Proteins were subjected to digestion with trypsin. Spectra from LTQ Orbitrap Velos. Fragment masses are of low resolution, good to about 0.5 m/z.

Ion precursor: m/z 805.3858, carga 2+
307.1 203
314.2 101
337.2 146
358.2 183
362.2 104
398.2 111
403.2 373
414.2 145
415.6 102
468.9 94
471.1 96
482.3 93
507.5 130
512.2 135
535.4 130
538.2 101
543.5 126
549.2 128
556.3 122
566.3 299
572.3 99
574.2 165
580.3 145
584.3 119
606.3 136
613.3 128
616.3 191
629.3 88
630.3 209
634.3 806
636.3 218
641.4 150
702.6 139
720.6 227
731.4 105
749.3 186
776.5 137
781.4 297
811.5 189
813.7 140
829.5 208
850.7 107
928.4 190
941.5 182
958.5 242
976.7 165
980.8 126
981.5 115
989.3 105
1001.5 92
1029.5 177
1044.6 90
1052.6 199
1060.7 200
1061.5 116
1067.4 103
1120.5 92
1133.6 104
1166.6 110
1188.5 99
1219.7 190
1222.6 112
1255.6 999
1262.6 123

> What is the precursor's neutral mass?
1608.757 Da, the result of (m/z minus 1.00728) times 2.

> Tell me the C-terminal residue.
K = lysine.

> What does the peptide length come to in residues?
14 residues long.

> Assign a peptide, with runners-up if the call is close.
IGPSPETFFPTEC(cam)K (prob. 0.99)

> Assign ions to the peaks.
y2 307.1, b4-H2O 337.2, y5-H2O 616.3, y5 634.3, y12++ 720.6, y6 781.4, b8-H2O 811.5, b8 829.5, y7 928.4, b9-H2O 958.5, y8 1029.5, y10 1255.6

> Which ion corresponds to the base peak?
The m/z 1255.6 peak is y10, meaning the last 10 residues (PETFFPTECK), charge 1+.

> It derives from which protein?
9,11-endoperoxide prostaglandin H2 reductase (CGC20_33550, A0A3Q8IJ05), residues 267 to 280.